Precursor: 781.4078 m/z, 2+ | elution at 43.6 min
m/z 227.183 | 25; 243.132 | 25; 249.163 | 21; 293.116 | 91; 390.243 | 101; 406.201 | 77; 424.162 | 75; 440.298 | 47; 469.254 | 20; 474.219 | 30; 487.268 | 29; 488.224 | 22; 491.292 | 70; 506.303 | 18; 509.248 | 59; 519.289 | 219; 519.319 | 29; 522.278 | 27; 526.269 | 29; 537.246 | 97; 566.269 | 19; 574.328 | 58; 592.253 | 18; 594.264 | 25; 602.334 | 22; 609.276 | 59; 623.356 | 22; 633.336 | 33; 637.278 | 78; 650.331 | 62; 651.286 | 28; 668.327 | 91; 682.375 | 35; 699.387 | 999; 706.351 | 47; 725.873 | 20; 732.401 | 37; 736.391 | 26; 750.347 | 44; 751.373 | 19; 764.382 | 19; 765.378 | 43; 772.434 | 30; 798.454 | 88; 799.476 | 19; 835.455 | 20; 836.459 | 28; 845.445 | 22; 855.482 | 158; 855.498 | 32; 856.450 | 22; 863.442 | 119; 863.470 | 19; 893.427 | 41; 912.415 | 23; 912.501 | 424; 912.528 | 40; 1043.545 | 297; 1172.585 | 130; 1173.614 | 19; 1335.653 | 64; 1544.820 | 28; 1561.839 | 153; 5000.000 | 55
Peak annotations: 699.39 -> y6 | 912.50 -> y9 | 1043.55 -> y10 | 519.29 -> b4 | 855.48 -> y8 | 1172.59 -> y11 | 863.44 -> b8 | 390.24 -> b3 | 537.25 -> LYEM internal | 293.12 -> YE internal | 668.33 -> y12^2+ | 798.45 -> y7 | 406.20 -> LYE internal | 424.16 -> YEM internal | 491.29 -> a4 | 1335.65 -> y12 | 650.33 -> b5 | 522.28 -> y10^2+ | 602.33 -> y5 | 764.38 -> b7
Top hit: ILYEMGGVPENIAR (near certain, 99%)
Mods: none
Monoisotopic mass: 1560.7970 Da
Matched intensity: 68%
Cleavages seen: 8 of 13
Taxon: Arabidopsis thaliana
Observed mass: 1560.801 Da
Order not shown by the fragments: E10-R14

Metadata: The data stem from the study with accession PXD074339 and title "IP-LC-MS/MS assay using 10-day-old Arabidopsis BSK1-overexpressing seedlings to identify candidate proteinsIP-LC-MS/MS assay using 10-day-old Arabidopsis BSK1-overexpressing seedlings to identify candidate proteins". The sample analysed here came from Arabidopsis thaliana. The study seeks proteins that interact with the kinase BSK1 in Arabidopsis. Conditions of this sample: material: seedlings; time: 10 days; extract: anti-GFP immunoprecipitation. Proteins were digested with trypsin. MS instrument: timsTOF Pro | fragmentation: CID.